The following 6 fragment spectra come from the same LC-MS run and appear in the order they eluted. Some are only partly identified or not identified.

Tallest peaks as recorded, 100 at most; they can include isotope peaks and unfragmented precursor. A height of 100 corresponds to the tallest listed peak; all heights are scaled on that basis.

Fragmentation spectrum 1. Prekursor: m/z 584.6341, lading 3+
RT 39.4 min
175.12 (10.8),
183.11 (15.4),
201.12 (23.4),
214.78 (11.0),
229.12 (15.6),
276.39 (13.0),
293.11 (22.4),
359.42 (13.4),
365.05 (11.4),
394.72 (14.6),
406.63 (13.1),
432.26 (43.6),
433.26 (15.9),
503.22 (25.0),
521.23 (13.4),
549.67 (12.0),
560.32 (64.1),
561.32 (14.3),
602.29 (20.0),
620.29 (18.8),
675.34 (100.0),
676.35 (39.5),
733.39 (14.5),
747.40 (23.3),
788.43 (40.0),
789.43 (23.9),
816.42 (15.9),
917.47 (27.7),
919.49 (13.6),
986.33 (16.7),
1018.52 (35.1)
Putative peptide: no peptide assigned

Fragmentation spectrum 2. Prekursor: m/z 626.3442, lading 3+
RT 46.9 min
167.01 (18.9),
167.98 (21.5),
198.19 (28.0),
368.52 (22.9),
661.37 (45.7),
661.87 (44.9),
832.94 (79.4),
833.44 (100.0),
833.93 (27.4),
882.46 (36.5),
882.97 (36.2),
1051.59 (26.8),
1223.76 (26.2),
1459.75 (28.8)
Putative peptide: IVDLDPIRYDLLFER
Match probability: 60%
Ions assigned: [(661.37, "y10++"), (832.94, "y13++"), (882.46, "y14++"), (661.87, "y10++ 13C"), (833.44, "y13++ 13C"), (882.97, "y14++ 13C")]

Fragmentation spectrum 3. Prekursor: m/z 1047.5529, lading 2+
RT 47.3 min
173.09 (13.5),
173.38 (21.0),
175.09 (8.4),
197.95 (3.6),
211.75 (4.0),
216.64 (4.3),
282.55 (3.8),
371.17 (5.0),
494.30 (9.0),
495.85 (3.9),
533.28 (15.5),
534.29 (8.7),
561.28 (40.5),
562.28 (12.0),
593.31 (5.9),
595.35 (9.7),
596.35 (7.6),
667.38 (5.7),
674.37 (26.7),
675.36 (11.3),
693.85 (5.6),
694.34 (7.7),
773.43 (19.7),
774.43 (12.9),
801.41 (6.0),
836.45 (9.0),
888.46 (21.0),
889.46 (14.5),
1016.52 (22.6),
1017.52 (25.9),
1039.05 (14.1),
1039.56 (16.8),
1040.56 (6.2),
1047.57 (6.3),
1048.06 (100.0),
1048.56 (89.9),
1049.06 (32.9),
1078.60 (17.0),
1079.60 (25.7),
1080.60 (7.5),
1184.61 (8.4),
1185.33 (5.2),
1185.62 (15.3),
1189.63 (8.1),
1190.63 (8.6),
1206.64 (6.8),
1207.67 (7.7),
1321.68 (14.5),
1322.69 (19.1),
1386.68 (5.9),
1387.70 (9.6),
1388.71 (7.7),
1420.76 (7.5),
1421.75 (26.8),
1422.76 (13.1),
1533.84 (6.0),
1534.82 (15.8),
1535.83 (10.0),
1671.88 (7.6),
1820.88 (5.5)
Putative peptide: no peptide assigned

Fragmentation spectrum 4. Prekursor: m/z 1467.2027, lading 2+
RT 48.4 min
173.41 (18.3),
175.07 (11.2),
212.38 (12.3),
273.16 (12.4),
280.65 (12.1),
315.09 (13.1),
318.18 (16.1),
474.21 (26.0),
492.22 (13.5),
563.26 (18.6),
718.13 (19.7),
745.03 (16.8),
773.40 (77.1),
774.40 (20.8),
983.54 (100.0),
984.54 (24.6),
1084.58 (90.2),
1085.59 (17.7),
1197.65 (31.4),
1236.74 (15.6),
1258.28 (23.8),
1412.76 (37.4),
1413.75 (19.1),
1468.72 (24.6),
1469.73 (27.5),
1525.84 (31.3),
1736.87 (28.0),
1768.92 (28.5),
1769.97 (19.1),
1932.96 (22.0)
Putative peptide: none found

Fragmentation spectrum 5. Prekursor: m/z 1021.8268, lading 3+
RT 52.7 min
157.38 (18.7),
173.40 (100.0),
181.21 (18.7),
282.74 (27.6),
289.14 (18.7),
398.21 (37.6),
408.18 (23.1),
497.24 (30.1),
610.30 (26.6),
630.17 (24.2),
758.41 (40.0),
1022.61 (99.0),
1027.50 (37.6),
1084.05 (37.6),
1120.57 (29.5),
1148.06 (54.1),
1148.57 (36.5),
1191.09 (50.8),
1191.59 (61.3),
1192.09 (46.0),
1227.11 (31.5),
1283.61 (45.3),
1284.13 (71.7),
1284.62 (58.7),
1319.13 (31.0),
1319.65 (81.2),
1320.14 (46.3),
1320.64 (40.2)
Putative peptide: none found

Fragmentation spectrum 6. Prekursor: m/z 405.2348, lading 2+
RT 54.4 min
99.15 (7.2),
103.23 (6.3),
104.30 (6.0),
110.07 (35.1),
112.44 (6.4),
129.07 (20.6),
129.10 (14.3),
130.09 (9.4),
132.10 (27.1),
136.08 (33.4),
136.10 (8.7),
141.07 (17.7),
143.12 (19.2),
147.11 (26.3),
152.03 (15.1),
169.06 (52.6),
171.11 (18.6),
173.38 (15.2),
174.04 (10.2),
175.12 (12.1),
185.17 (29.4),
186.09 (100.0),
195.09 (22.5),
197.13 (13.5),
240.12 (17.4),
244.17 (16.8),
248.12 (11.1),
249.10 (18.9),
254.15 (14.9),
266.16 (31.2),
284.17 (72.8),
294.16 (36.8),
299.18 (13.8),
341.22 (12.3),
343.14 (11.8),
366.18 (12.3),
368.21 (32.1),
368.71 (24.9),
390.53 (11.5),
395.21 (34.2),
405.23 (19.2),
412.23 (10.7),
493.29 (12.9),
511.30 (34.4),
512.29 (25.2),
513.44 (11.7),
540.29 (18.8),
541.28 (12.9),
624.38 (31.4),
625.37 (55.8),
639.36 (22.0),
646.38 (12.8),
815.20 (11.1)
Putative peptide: GQLVQHK
Match probability: 85%
Monoisotopic mass: 808.4555 Da
Cleavages seen: 5 of 6
Ions assigned: [(147.11, "y1"), (284.17, "y2"), (412.23, "y3"), (511.30, "y4"), (624.38, "y5"), (186.09, "b2"), (299.18, "b3"), (129.10, "y1-H2O"), (130.09, "y1-NH3"), (266.16, "y2-H2O"), (395.21, "y3-NH3"), (493.29, "y4-H2O"), (368.21, "y6-NH3++"), (169.06, "b2-NH3"), (341.22, "internal QLV"), (110.07, "immonium H")]

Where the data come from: Sample: Ferrimicrobium acidiphilum DSM 19497. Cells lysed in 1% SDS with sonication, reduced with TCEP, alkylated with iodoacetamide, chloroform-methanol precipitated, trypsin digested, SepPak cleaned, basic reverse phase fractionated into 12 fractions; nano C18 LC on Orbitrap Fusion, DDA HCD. Conditions of this sample: strain: DSM 19497; material: cells. The protease used was trypsin. The instrument was Orbitrap Fusion, and the fragmentation method was HCD.